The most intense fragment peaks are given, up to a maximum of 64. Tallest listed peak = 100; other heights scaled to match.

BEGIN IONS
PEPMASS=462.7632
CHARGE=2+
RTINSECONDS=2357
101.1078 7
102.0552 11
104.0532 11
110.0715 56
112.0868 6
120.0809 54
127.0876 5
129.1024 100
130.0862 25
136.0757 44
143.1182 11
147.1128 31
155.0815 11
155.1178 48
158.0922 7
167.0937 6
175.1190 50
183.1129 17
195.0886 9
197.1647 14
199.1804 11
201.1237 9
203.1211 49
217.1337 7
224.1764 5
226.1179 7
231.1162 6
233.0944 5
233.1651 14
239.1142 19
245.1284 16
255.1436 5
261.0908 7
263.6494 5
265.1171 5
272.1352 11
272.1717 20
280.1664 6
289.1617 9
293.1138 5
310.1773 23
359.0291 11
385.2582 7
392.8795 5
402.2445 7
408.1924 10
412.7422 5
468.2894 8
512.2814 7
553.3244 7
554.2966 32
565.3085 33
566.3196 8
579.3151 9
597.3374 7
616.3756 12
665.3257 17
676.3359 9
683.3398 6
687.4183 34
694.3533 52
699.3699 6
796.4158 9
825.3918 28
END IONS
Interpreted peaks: 101.11 -> a1, 102.06 -> immonium E, 120.08 -> immonium F, 129.10 -> y1-H2O, 130.09 -> y1-NH3, 136.08 -> immonium Y, 147.11 -> y1, 224.18 -> b2-H2O, 310.18 -> y2, 408.19 -> int. PFY, 468.29 -> b4, 554.30 -> y4, 597.34 -> b5-H2O, 665.33 -> y5-H2O, 683.34 -> y5, 796.42 -> y6
Peptide matches:
1. KIEPFYK | 99%
PTMs: none | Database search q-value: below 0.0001 | Protein: Transducin beta-like protein 3 (TBL3, Q12788) | Position in protein: 20-26 | Protein's organism: Homo sapiens | Order not shown by the fragments: none
Likely co-fragmented peptide: VMEYINR (2+, m/z 462.73): 175.12 -> y1, 231.12 -> b2, 289.16 -> y2, 402.24 -> y3, 565.31 -> y4, 694.35 -> y5, 825.39 -> y6

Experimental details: The biological source of the sample is Homo sapiens. Sample conditions: strain: VCaP; material: prostate cancer cell line. Protease for the digest: trypsin. How were the spectra acquired? On Q Exactive Plus, using HCD.